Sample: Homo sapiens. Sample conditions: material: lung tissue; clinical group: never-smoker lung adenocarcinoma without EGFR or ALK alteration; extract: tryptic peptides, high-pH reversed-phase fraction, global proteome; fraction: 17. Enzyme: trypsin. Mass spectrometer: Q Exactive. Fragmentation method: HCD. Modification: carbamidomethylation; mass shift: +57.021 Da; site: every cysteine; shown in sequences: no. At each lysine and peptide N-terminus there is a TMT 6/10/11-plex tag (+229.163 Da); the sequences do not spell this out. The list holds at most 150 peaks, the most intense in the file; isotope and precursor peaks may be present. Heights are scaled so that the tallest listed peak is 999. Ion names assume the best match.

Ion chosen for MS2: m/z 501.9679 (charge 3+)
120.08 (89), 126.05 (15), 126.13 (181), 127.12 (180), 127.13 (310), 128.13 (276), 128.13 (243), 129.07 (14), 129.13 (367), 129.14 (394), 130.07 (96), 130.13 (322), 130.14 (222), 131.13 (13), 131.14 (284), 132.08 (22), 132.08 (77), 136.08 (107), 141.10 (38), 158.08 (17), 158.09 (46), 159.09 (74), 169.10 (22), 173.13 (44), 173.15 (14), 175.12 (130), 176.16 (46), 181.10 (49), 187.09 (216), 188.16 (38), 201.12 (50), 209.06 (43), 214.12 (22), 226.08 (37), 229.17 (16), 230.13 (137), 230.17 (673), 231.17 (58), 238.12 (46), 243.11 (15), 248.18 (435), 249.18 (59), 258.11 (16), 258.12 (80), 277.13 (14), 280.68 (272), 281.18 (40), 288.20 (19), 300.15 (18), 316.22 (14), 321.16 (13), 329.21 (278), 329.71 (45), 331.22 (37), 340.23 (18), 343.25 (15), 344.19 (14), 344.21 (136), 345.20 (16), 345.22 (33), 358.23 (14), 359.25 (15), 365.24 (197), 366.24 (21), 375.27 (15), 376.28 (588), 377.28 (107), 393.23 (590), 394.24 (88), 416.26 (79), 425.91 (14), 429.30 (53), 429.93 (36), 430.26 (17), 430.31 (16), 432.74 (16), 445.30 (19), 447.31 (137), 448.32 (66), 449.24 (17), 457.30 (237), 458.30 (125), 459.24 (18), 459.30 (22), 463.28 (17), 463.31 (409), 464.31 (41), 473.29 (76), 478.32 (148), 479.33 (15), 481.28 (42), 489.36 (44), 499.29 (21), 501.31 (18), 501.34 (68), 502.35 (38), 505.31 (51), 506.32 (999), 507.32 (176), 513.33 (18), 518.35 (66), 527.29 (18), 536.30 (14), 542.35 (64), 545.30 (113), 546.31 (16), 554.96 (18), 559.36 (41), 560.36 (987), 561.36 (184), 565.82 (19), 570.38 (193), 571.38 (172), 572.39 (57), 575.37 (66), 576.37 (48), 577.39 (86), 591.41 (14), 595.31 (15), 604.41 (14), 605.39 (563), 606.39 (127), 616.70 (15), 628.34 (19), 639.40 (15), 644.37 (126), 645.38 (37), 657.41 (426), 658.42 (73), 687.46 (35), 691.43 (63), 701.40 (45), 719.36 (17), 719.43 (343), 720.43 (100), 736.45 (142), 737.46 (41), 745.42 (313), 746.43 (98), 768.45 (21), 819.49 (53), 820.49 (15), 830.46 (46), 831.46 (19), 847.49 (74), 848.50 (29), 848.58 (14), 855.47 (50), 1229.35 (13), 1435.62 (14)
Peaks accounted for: 376.28 (y1), 463.31 (y2), 560.36 (y3), 280.68 (y3++), 657.41 (y4), 329.21 (y4++), 393.23 (b1), 506.32 (b2), 605.39 (b3), 719.43 (b4), 847.49 (b5), 359.25 (y1-NH3), 445.30 (y2-H2O), 542.35 (y3-H2O), 639.40 (y4-H2O), 768.45 (y5-NH3), 830.46 (b5-NH3), 365.24 (a1), 478.32 (a2), 577.39 (a3), 691.43 (a4), 819.49 (a5), 214.12 (internal-VN), 243.11 (internal-NQ), 136.08 (imm(Y)), 230.17 (whole tag), 126.13 (reporter ion), 127.12 (reporter ion), 127.13 (reporter ion), 128.13 (reporter ion), 128.13 (reporter ion), 129.13 (reporter ion), 129.14 (reporter ion), 130.13 (reporter ion), 130.14 (reporter ion), 131.13 (reporter ion), 131.14 (reporter ion), 231.17 (whole tag M+1), 281.18 (y3++ M+1), 329.71 (y4++ M+1), 366.24 (a1 M+1), 377.28 (y1 M+1), 394.24 (b1 M+1), 464.31 (y2 M+1), 479.33 (a2 M+1), 507.32 (b2 M+1), 561.36 (y3 M+1), 606.39 (b3 M+1), 658.42 (y4 M+1), 720.43 (b4 M+1), 820.49 (a5 M+1), 831.46 (b5-NH3 M+1), 848.50 (b5 M+1)
Candidate peptides:
  YLVNQPPSK (prob. 99%)
Modifications: only the fixed ones
Elemental formula: C64[13C]8H116N14[15N]2O18
Theoretical neutral mass: 1502.8863 Da
Mass error: -2.9 ppm
Matched intensity: 67%
Protein match: Long-chain fatty acid transport protein 3 (SLC27A3, Q5K4L6)
Neutral mass: 1502.882 Da
Residues the ladder does not order: none